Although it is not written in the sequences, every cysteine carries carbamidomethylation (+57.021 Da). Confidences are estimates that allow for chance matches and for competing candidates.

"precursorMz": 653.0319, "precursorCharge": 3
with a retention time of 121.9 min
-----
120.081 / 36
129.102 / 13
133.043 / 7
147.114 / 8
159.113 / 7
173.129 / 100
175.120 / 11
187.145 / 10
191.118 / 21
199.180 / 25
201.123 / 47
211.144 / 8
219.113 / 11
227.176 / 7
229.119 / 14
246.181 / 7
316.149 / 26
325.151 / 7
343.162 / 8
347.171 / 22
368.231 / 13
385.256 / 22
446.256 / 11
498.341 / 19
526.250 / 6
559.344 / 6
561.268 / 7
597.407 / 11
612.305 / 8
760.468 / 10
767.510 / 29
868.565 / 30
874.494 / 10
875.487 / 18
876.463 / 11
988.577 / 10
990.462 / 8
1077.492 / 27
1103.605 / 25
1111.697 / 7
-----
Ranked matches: {"AFQVDPTSGSVTLGVLPLR": 0.99}
Modifications: none
Error: +3.0 ppm
Explained intensity: 37%
Protein: Cadherin-16 (CDH16, O75309)
Protein positions: 390-408
Organism: Homo sapiens
Annotation:
imm F	120.081
y8	868.565
y7	767.510
b3	347.171
y3	385.256
a2	191.118
y4	498.341
y3-NH3	368.231
y5	597.407
y1	175.120
b2	219.113
b10	990.462
int QVD	343.162
b5	561.268
y11	1111.697

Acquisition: Taxonomy: Homo sapiens. Conditions of this sample: material: urine; method: Orbitrap Exploris 480, FAIMS 3 compensation voltages, 180 min gradient. The protease used was trypsin. The peptide ions were fragmented by HCD.